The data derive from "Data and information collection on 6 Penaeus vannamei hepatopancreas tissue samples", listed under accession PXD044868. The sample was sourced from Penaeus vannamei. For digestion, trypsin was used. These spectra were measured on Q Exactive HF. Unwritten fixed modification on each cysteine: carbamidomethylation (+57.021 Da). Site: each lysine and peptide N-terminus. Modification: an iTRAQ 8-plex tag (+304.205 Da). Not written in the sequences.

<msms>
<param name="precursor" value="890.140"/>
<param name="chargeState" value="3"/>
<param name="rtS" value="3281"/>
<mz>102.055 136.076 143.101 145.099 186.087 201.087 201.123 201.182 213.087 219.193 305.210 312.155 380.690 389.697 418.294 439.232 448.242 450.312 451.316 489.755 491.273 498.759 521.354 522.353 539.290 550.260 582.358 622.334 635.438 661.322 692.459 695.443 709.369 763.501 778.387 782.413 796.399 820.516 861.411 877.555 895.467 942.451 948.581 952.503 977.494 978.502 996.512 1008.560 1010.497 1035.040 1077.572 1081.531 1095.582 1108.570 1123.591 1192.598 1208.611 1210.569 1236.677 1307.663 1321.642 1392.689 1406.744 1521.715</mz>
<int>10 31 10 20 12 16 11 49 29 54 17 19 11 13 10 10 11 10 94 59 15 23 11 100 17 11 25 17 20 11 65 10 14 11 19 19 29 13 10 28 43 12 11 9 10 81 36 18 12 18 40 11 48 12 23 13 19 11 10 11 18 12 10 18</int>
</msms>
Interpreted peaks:
451.32  y1
582.36  y2
695.44  y3
491.27  b2
782.41  b4
895.47  b5
1008.56  b6
1123.59  b7
1236.68  b8
877.56  y5-H2O
136.08  immonium Y
305.21  tag ion
ID: ADYQLIDISDDGYLSLMK
Est. probability: 99%
Could also be: nothing close
Chemical formula: C105[13C]14H190N26[15N]2O38S; Theoretical neutral mass: 2667.3927 Da; Explained intensity: 23%; Source protein: Eukaryotic translation initiation factor 5A (C7M84_016357, M9WSX9); Protein's organism: Penaeus vannamei; Observed mass: 2667.398 Da; Residues whose order the peaks leave open: A1-D2, Y3-Q4, S9-S15